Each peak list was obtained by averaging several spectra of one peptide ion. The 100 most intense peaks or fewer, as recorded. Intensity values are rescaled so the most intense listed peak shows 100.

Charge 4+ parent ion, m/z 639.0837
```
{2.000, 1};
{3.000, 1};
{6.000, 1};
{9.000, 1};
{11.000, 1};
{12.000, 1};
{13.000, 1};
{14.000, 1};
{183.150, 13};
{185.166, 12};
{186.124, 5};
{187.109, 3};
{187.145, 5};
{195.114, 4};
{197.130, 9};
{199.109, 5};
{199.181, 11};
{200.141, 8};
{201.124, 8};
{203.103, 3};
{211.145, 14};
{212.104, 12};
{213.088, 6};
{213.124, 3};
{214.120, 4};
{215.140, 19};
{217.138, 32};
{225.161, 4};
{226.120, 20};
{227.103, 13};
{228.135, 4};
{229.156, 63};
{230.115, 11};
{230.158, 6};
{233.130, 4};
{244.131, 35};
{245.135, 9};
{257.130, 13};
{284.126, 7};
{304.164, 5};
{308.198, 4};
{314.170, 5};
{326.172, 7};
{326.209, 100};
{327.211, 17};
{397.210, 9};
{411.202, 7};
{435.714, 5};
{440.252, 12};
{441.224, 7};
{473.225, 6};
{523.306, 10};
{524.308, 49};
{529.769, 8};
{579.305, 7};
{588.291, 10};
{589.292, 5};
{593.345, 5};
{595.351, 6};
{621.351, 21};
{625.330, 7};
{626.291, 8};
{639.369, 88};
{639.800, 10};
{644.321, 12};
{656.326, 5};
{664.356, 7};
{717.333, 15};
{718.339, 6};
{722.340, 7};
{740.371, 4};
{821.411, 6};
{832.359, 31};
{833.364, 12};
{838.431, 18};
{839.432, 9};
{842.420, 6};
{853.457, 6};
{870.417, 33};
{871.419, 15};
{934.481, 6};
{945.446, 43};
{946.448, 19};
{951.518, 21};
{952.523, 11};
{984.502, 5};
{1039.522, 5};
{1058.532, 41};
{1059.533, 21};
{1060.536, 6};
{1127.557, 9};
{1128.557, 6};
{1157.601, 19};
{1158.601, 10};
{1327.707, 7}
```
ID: MIQRDPELSGVGLVILDEFHER
Certainty: very high, 99%
PTMs: none | Elemental formula: C112H181N31O35S | Theoretical neutral mass: 2552.3057 Da | Share of listed intensity explained: 39% | From protein: ATP-dependent RNA helicase HrpB (hrpB, P37024) | Residues: 107-128 | Species: Escherichia coli
Marked peaks: 304.164 y2 +ER, 441.224 y3 +H, 588.291 y4 +F, 717.333 y5 +E, 832.359 y6 +D, 945.446 y7 +L, 473.225 y7^2, 1058.532 y8 +I, 529.769 y8^2, 1157.601 y9 +V, 579.305 y9^2, 1327.707 y11 +GL, 664.356 y11^2, 644.321 b5, 870.417 b7 +PE, 435.714 b7^2, 1127.557 b10 +LSG, 217.138 a2, 842.420 a7, 214.120 internal-GVG, 226.120 internal-SGV-H2O, 244.131 internal-SGV, 245.135 internal-SGV iso1, 589.292 y4 iso1, 718.339 y5 iso1, 833.364 y6 iso1, 871.419 b7 iso1, 946.448 y7 iso1, 1059.533 y8 iso1, 1060.536 y8 iso2, 1128.557 b10 iso1, 1158.601 y9 iso1

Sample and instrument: Species: Escherichia coli. How were the ions fragmented? By HCD.